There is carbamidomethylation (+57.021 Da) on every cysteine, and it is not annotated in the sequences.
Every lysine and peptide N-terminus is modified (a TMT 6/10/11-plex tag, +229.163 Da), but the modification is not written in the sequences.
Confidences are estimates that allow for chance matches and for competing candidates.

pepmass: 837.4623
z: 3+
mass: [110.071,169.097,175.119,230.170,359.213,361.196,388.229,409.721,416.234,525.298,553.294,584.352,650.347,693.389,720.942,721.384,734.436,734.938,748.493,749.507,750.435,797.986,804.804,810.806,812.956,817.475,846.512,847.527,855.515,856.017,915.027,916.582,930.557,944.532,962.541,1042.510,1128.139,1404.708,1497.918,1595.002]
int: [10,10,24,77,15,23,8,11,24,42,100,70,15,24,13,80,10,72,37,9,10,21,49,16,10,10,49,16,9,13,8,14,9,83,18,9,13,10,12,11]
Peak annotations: 175.119 y1 +R, 388.229 y3 +NV, 584.352 y5 +PV, 1042.510 y9, 359.213 b1 +E, 416.234 b2 +G, 553.294 b3 +H, 650.347 b4 +P, 721.384 b5 +A, 361.196 b5^2, 409.721 b6^2 +P, 734.938 b10^2, 944.532 y9-H3PO4, 1497.918 y12-H3PO4, 797.986 y13-H3PO4^2, 846.512 y14-H3PO4^2, 930.557 y16-H3PO4^2, 915.027 b14-H3PO4^2, 525.298 a3, 693.389 a5, 804.804 p-H3PO4^3, 169.097 internal-PA, 748.493 internal-PPPVK, 110.071 immonium H, 230.170 intact tag
Candidate peptides:
1) EGHPAPPPVKPPPS[+79.9663]PVNVR, probability 99%
Mods: phosphorylation on S14; Calculated mass: 2509.3612 Da; Cleavages seen: 10 of 18; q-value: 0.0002; Measured neutral mass: 2509.365 Da; Order taken from the database: P7-K10, P11-S14, P15-V16, N17-V18

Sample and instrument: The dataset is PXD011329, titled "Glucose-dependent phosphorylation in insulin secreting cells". Organism: Rattus norvegicus. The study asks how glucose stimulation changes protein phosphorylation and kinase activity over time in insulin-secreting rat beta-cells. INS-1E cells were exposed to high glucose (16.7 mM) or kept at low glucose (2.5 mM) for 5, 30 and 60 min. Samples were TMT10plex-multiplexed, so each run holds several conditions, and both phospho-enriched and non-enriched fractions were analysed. Recorded for this sample: strain: INS-1E; material: cell lysate; medium: Krebs-Ringer bicarbonate HEPES buffer; extract: TiO2 phosphopeptide-enriched; multiplexed conditions: high glucose 16.7 mM and low glucose 2.5 mM at 5, 30 and 60 min. Digestion enzyme: trypsin. Instrument for these spectra: LTQ Orbitrap Elite.